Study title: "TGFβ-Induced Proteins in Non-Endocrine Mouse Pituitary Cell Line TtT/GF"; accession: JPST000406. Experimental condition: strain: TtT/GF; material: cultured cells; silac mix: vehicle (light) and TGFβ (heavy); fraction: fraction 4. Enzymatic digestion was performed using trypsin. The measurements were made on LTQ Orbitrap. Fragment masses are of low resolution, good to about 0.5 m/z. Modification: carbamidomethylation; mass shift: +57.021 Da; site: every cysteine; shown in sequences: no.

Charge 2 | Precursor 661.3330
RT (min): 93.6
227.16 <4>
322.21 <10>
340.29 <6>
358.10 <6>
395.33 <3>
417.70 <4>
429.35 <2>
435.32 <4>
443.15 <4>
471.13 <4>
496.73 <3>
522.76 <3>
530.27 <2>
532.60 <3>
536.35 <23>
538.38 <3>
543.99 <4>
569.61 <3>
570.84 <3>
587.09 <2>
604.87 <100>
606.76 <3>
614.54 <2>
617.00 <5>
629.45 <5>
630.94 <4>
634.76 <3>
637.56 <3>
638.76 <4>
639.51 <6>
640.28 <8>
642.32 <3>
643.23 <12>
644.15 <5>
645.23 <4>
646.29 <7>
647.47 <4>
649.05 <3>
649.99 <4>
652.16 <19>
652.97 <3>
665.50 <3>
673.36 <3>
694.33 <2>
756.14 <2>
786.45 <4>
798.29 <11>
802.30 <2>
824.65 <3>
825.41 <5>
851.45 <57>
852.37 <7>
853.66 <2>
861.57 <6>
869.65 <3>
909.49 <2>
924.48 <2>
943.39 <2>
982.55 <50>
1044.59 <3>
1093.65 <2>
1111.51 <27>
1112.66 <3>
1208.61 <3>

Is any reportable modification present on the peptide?
Modifications to report: none.

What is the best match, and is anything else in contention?
LPEMWETLFR (very strong, 99%)

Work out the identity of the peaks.
435.32 y3
536.35 y4
665.50 y5
851.45 y6
982.55 y7
1111.51 y8
1208.61 y9
604.87 y9^2
340.29 b3
786.45 b6
640.28 b5-NH3
322.21 y2 or b3-H2O
652.16 prec-H2O^2
852.37 y6+i
1112.66 y8+i

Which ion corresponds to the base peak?
m/z 604.87: y9^2, the last 9 residues (PEMWETLFR), charge 2+.

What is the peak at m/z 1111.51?
The ion at m/z 1111.51 is y8, corresponding to the last 8 residues (EMWETLFR), charge 1+.

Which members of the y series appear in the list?
y3, y4, y5, y6, y7, y8 and y9.

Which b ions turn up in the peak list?
b3 and b6.